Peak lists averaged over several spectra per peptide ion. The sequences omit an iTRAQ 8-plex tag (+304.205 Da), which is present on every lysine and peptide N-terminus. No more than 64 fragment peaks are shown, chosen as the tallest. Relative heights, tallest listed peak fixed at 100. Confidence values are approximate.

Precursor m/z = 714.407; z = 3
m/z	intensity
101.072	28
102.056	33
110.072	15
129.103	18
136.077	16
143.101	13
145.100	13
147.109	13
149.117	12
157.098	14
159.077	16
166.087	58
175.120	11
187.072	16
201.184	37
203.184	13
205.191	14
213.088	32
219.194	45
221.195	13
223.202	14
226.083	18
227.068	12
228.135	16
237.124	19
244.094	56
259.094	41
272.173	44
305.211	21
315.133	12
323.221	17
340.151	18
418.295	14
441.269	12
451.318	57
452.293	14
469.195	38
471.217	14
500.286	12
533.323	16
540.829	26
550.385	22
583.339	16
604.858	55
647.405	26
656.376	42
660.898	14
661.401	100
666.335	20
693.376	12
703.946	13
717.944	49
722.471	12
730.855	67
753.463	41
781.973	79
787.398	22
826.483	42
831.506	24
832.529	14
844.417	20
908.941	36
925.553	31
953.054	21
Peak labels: 166.087 [y1 +F]; 237.124 [y2 +A]; 418.295 [b1 +L]; 533.323 [b2 +D]; 540.829 [b4^2 +KD]; 604.858 [b5^2 +Q]; 661.401 [b6^2 +L]; 717.944 [b7^2 +I]; 753.463 [b8^2 +A]; 781.973 [b9^2 +G]; 831.506 [b10^2 +V]; 953.054 [b12^2 +QD]; 228.135 [internal AGV]; 315.133 [internal QDA]; 101.072 [Imm-Q]; 305.211 [intact tag]
ID: LDKDQLIAGVQDAF
Conf.: 99%
PTMs: only the fixed ones | Elemental formula: C82[13C]14H157N23[15N]2O29 | Matched intensity: 34% | From protein: FKBP-type peptidyl-prolyl cis-trans isomerase FkpA (fkpA, P45523) | Taxon: Escherichia coli

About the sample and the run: The sample derives from Escherichia coli. Peptides were fragmented with HCD.